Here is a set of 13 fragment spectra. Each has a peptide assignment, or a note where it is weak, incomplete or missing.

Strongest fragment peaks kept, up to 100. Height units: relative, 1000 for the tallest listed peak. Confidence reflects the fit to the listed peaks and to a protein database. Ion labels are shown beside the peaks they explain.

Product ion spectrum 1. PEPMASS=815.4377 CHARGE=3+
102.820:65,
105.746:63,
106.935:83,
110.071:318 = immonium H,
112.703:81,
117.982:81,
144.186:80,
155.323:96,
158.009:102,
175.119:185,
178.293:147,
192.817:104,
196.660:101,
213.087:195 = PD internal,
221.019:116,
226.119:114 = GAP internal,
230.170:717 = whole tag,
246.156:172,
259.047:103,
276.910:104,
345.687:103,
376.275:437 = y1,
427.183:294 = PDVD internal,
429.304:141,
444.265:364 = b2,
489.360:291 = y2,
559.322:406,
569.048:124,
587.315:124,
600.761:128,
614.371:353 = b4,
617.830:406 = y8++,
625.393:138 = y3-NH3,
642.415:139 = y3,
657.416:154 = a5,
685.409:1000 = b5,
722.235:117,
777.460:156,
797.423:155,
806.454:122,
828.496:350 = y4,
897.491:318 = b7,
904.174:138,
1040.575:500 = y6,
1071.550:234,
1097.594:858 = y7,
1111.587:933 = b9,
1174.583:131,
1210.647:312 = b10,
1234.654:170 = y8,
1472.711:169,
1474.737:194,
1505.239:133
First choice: (+229.16)-VDIGAPDVDVHGPDWH(+15.99)LK(+229.16)
Reliability: favoured
Also possible: none found
Measured neutral mass: 2443.291 Da

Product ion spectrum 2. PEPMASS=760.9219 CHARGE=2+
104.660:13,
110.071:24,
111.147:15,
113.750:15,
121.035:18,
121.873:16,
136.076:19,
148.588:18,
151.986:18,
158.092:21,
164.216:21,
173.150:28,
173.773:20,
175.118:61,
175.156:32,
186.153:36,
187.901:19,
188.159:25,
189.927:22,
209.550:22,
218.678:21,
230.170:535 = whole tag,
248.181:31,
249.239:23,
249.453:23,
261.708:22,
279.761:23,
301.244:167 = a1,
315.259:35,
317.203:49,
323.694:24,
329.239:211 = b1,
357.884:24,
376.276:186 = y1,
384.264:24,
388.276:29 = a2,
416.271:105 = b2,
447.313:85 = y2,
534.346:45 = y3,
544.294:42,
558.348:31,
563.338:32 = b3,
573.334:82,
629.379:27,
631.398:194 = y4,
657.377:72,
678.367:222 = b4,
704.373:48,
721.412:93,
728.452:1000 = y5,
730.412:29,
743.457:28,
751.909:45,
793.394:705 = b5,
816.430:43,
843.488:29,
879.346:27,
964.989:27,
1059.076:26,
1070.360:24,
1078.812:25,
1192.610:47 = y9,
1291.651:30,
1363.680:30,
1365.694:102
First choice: (+229.16)-VSFDDPPSAK(+229.16)
Reliability: secure
Also possible: none found
Bonds covered: 9 of 9; Measured neutral mass: 1519.829 Da

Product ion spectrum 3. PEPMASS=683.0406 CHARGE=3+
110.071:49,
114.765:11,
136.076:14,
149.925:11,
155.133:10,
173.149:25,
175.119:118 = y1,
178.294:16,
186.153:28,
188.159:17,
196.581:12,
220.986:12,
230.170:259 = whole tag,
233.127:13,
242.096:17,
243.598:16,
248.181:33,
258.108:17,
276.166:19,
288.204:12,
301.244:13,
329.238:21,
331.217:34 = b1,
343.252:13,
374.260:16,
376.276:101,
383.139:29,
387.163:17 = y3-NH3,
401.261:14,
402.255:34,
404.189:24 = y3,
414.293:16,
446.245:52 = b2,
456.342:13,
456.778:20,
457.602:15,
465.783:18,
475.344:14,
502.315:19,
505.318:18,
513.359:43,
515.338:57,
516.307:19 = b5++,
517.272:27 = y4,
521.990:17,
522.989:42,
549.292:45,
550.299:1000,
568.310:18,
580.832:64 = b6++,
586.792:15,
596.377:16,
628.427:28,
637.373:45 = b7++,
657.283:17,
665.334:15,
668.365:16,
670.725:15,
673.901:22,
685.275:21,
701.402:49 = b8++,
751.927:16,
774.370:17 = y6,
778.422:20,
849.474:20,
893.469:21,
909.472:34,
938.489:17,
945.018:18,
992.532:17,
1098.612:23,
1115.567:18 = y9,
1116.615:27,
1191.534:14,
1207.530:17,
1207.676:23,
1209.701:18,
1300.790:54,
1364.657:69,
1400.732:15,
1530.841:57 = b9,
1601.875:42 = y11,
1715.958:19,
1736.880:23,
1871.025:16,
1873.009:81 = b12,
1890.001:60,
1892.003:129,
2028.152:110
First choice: (+229.16)-TN(+0.98)EK(+229.16)VELQELNDR
Reliability: secure
Also possible: none found
Bonds covered: 10 of 12; Measured neutral mass: 2046.100 Da

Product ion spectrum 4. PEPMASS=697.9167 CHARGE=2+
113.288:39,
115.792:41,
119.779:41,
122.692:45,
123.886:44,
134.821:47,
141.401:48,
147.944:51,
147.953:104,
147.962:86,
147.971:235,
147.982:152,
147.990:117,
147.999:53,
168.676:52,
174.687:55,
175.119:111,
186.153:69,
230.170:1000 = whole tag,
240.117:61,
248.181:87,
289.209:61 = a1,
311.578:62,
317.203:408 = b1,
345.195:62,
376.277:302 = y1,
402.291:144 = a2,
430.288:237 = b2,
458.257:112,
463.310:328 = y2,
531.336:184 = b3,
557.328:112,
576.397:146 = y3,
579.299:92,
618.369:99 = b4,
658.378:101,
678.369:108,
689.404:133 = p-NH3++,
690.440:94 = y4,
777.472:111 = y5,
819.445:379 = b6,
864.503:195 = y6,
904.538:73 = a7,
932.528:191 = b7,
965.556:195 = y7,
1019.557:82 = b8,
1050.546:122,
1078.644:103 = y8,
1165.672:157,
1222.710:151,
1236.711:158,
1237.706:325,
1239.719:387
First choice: (+229.16)-SLTSSNISK(+229.16)
Reliability: secure
Also possible: none found
Bonds covered: 8 of 8; Measured neutral mass: 1393.819 Da

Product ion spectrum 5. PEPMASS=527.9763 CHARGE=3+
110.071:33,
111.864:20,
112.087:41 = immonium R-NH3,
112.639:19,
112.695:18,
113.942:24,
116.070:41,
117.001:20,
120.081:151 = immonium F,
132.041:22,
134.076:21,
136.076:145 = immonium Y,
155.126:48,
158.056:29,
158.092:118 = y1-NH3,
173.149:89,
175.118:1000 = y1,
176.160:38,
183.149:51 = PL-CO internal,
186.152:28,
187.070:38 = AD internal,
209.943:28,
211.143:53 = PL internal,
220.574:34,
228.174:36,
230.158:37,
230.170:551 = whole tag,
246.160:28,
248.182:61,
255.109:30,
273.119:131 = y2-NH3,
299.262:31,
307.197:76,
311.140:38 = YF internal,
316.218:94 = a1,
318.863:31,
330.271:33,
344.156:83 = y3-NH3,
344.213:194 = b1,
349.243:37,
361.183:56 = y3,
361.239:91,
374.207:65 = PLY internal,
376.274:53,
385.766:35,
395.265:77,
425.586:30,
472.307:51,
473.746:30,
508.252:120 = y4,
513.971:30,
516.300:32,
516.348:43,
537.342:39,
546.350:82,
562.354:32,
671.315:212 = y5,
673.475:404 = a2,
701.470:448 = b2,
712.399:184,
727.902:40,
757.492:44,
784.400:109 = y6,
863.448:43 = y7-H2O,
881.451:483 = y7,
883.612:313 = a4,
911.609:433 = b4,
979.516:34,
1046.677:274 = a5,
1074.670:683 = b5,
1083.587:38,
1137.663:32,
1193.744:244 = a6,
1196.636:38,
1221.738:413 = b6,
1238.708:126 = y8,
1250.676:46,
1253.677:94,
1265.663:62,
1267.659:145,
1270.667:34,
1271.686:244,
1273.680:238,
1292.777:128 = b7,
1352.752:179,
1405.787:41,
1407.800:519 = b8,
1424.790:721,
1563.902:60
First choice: (+229.16)-NK(+229.16)PLYFADR
Reliability: secure
Also possible: none found
Bonds covered: 8 of 8; Measured neutral mass: 1580.907 Da

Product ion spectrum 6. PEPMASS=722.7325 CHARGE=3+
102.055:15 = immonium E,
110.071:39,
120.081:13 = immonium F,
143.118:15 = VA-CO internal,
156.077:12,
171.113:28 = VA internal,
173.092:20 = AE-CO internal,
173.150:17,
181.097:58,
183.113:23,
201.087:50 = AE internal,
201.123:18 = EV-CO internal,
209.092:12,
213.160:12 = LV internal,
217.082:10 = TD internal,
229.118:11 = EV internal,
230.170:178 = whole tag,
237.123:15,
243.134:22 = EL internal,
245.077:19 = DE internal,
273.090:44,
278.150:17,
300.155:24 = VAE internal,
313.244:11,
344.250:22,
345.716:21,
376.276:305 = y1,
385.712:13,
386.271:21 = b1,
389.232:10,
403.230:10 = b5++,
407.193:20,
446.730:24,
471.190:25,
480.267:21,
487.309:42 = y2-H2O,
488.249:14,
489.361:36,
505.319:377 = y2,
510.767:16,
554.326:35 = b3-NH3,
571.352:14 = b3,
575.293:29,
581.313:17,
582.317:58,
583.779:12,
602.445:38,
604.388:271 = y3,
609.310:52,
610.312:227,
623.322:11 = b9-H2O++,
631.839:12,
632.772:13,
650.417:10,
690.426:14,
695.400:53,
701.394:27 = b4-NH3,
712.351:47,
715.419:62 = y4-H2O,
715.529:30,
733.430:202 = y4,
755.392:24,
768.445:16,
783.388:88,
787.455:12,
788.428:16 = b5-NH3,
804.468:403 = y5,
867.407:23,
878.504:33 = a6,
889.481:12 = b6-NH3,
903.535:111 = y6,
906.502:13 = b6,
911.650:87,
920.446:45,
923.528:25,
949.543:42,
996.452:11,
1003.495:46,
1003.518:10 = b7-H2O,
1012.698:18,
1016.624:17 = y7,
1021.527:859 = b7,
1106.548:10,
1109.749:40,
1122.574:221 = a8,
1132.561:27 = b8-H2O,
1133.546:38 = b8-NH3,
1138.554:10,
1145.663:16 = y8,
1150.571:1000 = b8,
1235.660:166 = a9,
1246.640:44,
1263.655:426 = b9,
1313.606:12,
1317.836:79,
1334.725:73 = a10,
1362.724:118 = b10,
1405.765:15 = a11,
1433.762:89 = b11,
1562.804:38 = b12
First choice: (+229.16)-RGQFSTDELVAEVEK(+229.16)
Reliability: secure
Also possible: none found
Bonds covered: 12 of 14; Measured neutral mass: 2165.176 Da

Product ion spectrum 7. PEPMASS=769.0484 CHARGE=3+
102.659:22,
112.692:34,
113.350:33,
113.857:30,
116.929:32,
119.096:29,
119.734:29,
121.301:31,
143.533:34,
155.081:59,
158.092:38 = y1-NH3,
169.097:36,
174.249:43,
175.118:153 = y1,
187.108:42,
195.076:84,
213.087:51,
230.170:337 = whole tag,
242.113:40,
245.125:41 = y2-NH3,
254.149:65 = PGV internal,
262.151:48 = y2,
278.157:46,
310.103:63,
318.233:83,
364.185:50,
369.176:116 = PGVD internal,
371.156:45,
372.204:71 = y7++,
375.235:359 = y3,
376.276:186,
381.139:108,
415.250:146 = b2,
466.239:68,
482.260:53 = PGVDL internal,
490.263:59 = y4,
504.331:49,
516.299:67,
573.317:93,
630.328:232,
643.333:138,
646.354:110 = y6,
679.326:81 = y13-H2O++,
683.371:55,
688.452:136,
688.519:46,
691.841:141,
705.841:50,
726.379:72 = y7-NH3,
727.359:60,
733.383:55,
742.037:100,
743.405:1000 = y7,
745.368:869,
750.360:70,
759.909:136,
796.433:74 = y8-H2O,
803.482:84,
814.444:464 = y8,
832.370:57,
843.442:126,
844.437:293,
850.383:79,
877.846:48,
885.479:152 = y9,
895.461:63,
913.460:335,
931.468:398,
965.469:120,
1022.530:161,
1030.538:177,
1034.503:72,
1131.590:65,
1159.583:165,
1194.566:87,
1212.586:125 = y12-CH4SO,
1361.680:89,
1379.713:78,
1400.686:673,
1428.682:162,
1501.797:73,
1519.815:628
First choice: (+229.16)-GQVGGDVSVEM(+15.99)DAAPGVDLSR as its M+1 isotope
Reliability: probable
Also possible: none found
Bonds covered: 9 of 20; Measured neutral mass: 2304.123 Da (M+1 peak)

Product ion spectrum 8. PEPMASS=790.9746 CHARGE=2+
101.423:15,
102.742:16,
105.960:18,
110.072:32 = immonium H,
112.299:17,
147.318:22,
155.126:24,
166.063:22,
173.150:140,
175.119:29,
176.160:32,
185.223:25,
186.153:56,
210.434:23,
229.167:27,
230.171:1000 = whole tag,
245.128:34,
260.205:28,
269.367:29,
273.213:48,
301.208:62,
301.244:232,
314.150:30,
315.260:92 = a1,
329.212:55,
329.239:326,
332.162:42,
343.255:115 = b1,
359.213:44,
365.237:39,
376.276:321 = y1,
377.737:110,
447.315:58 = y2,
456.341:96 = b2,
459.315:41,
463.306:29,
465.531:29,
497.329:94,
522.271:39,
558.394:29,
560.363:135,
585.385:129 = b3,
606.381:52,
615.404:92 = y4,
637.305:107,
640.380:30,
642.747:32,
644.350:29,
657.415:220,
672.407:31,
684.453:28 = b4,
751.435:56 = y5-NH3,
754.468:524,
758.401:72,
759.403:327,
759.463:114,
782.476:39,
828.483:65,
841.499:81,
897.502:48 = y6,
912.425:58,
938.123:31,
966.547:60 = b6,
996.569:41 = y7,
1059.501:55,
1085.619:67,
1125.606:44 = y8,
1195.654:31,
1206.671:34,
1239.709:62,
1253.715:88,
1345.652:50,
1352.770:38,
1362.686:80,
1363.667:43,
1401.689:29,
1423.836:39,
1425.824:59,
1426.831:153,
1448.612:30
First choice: (+229.16)-LLEVEH(+15.99)PAAK(+229.16)
Reliability: favoured
Also possible: none found
Measured neutral mass: 1579.935 Da

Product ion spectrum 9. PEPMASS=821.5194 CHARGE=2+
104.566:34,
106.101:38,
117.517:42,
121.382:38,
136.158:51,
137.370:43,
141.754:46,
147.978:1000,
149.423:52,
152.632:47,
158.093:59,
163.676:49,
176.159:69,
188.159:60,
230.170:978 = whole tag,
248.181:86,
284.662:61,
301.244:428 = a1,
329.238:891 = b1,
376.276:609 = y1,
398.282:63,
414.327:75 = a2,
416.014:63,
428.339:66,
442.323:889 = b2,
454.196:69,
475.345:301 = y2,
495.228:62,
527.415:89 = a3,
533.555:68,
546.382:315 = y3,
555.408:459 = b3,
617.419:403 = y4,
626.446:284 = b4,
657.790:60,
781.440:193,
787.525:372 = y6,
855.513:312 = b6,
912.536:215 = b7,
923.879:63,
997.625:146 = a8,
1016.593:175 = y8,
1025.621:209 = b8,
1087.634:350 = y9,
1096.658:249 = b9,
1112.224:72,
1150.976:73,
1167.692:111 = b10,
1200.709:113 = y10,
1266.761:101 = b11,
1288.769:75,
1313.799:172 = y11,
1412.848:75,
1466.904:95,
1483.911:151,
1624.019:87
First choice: (+229.16)-VLIANN(+0.98)GIAAVK(+229.16)
Reliability: secure
Also possible: none found
Bonds covered: 10 of 11; Measured neutral mass: 1641.024 Da

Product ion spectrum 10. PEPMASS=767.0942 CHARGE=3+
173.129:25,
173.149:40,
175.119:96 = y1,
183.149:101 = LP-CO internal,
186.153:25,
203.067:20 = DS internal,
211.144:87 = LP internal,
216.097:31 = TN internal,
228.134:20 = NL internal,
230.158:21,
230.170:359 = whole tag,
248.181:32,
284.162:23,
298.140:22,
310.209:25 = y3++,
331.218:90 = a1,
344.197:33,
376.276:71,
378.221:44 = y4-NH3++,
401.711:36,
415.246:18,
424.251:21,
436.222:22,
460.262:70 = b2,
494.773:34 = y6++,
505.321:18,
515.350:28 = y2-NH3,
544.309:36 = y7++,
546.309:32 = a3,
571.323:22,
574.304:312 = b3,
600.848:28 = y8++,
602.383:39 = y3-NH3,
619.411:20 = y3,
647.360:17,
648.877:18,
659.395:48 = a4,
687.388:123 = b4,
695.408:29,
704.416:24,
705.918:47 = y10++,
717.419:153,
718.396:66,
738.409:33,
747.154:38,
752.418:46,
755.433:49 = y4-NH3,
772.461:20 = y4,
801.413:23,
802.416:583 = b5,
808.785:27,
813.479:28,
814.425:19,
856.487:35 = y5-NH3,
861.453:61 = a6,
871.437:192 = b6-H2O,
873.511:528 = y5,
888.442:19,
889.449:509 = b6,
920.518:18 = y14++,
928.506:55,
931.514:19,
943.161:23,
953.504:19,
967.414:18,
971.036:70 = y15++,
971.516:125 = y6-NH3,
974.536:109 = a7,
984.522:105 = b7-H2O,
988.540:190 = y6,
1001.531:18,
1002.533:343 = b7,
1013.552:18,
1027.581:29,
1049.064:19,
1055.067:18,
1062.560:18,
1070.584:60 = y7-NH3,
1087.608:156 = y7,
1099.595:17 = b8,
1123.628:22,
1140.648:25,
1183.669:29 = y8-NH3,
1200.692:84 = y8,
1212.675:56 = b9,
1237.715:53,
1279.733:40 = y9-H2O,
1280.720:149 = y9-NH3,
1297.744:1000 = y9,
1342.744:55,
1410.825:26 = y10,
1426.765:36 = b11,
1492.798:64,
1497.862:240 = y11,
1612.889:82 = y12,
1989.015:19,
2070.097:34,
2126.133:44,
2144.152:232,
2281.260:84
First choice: (+229.16)-ETNLDSLPLVDTH(+15.99)SK(+229.16)R
Reliability: probable
Also possible: none found
Bonds covered: 14 of 15; Measured neutral mass: 2298.261 Da

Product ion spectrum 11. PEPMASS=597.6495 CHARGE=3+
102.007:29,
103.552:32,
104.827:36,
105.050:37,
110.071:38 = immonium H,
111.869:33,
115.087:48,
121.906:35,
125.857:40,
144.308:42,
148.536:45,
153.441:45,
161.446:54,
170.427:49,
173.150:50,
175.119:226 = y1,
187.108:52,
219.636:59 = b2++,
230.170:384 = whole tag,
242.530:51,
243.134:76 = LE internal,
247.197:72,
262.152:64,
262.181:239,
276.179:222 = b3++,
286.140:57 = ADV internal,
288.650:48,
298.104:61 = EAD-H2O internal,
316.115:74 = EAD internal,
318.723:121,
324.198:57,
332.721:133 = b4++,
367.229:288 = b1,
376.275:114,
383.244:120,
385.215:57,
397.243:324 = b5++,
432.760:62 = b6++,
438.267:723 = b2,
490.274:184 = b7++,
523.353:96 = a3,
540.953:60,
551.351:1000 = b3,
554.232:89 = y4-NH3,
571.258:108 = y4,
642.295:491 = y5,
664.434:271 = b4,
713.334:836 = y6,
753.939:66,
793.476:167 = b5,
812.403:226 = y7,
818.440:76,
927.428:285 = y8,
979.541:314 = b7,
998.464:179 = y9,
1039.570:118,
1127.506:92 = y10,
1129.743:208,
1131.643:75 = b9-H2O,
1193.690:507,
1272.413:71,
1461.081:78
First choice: (+229.16)-HALLEADVAAH(+15.99)QDR
Reliability: favoured
Also possible: none found
Measured neutral mass: 1789.927 Da

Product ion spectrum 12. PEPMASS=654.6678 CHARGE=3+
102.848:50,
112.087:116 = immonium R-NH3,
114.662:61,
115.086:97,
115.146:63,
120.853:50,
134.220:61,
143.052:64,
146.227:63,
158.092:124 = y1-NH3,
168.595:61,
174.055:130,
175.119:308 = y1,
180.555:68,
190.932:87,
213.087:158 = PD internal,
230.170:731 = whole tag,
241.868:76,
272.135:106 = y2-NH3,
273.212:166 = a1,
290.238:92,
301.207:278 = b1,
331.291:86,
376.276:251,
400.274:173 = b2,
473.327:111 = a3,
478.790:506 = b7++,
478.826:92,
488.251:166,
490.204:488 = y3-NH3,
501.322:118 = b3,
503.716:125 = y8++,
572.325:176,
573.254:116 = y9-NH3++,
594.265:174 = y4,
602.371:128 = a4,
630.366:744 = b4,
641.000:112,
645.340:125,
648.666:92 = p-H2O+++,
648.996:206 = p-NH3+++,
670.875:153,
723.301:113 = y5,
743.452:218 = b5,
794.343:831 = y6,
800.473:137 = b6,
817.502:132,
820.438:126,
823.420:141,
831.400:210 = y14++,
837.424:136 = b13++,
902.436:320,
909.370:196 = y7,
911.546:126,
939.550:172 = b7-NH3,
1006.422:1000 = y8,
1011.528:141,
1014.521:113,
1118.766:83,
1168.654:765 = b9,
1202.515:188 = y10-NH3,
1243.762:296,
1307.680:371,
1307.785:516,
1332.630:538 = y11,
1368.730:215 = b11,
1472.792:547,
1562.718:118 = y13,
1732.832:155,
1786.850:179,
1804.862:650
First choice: (+229.16)-AVTELGRPDAESW(+31.99)NR
Reliability: probable
Also possible: none found
Bonds covered: 13 of 14; Measured neutral mass: 1960.982 Da

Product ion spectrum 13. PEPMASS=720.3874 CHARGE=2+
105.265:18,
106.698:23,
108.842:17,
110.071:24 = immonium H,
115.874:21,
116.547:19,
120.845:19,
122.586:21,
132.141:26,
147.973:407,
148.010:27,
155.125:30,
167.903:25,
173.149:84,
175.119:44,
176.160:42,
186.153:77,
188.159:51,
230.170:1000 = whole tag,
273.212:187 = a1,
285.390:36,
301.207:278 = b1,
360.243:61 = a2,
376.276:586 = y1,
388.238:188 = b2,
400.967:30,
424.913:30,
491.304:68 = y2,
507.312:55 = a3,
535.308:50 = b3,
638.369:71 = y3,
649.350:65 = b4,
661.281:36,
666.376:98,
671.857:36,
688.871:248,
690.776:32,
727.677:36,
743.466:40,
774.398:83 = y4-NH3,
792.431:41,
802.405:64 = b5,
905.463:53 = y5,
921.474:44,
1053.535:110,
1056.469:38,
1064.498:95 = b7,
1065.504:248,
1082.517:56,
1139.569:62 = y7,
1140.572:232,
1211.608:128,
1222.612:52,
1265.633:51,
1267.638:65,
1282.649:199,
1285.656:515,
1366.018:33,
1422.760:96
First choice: (+229.16)-ASFNH(+15.99)FDK(+229.16)
Reliability: probable
Also possible: none found
Bonds covered: 7 of 7; Protein match: Actinin alpha 4 (ACTN4, A0A8C0N6D7); Residues: 772-779; Taxon: Canis lupus; Measured neutral mass: 1438.760 Da

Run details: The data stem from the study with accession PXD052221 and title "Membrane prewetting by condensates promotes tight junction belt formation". The sample analysed here came from Canis lupus familiaris. Enzyme used for proteolysis: trypsin. Data were collected on Orbitrap Fusion Lumos.